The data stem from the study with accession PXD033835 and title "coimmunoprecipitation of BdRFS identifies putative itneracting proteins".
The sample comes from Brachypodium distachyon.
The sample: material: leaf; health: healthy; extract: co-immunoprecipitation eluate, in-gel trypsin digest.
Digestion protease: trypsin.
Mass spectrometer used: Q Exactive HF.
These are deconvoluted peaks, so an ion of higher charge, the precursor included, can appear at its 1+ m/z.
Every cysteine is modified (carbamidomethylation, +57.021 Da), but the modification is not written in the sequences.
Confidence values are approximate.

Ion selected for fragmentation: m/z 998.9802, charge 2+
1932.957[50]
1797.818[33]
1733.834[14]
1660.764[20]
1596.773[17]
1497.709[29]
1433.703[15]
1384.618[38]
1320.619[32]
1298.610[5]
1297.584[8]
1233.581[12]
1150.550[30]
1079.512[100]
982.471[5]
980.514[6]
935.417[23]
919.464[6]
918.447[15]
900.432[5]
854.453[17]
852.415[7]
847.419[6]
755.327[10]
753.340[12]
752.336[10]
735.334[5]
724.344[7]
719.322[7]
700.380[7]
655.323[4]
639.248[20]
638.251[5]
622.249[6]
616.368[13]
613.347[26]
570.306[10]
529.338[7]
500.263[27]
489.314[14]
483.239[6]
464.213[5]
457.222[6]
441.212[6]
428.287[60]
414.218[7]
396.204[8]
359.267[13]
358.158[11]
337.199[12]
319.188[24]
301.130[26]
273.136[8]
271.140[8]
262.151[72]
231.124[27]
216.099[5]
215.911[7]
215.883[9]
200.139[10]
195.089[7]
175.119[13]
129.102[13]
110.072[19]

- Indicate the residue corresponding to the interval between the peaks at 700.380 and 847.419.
  The match is methionine (M) with oxidation: gap 147.039, residue mass 147.035.

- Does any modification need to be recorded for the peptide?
  Yes. Modification entry: oxidation on M7.

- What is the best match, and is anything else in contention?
  AKHYLSM[Oxidation]APGGLGAYSDSR
Confidence in the match: firm, 99%
Alternative assignments: -

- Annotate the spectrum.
  1079.512 y11
262.151 y2
1384.618 y14
1797.818 y17
1320.619 y14-CH4SO
1150.550 y12
1497.709 y15
500.263 b4
301.130 HY internal
613.347 b5
319.188 b3-H2O
1660.764 y16
110.072 immonium H
854.453 b8-CH4SO
1596.773 y16-CH4SO
918.447 b8
1433.703 y15-CH4SO
1733.834 y17-CH4SO
175.119 y1
337.199 b3
1233.581 y13-CH4SO
200.139 b2
755.327 y7
1297.584 y13
273.136 HY-CO internal
700.380 b6
847.419 b7
483.239 b4-NH3
464.213 y4
900.432 b8-H2O

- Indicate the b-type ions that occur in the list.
  b2, b3, b4, b5, b6, b7 and b8.

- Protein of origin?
  Alanine aminotransferase 2 (BRADI_1g59220v3, A0A2K2DSF5), residues 89 to 107.

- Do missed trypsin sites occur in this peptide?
  1 in total, after K2.

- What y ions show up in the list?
  y1, y2, y4, y7, y11, y12, y13, y14, y15, y16 and y17.